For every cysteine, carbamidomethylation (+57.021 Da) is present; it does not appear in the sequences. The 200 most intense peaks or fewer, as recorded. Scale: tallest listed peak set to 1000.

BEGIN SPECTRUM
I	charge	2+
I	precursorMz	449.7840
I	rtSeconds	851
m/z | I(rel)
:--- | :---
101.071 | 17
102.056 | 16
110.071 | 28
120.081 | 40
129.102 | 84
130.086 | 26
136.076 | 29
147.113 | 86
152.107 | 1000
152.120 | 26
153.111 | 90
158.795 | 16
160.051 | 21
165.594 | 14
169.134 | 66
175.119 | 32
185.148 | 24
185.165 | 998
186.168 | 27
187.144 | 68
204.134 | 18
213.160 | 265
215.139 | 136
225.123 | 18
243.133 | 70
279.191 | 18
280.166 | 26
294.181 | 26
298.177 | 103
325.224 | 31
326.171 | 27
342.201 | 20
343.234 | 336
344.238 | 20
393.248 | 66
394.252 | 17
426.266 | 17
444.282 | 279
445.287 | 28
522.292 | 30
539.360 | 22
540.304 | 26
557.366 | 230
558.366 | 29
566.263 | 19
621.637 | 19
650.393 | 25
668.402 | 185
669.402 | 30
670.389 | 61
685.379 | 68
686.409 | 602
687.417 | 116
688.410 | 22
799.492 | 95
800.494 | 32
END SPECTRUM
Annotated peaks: 147.113 [y1+] | 343.234 [y2+] | 444.282 [y3+] | 557.366 [y4+] | 686.409 [y5+] | 799.492 [y6+] | 213.160 [b2+] | 342.201 [b3+] | 129.102 [y1-H2O+] | 130.086 [y1-NH3+] | 325.224 [y2-H2O+] | 426.266 [y3-H2O+] | 539.360 [y4-H2O+] | 668.402 [y5-H2O+] | 185.165 [a2+] | 187.144 [int. LT-CO] | 215.139 [int. LT] | 225.123 [int. IE-H2O] | 243.133 [int. IE] | 280.166 [int. TK[Crotonyl]-H2O] | 298.177 [int. TK[Crotonyl]] | 540.304 [int. ELTK[Crotonyl]] | 102.056 [immonium E] | 186.168 [a2+ isotope] | 344.238 [y2+ isotope] | 445.287 [y3+ isotope] | 558.366 [y4+ isotope] | 669.402 [y5-H2O+ isotope] | 687.417 [y5+ isotope] | 800.494 [y6+ isotope]
Potential peptides: {"VIELTK[Crotonyl]K": "near certain, 99%"}
Chemical formula: C42H75N9O12
Explained intensity: 69%
Bonds covered: 6 of 6
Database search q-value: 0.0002

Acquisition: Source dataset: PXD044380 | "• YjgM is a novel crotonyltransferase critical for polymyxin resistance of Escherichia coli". The sample was prepared from Escherichia coli. The sample: material: whole-cell protein; genotype: wild type; extract: crotonyl-lysine peptide enrichment. Proteolysis was carried out with trypsin. Precursors were fragmented using HCD; instrument: Q Exactive.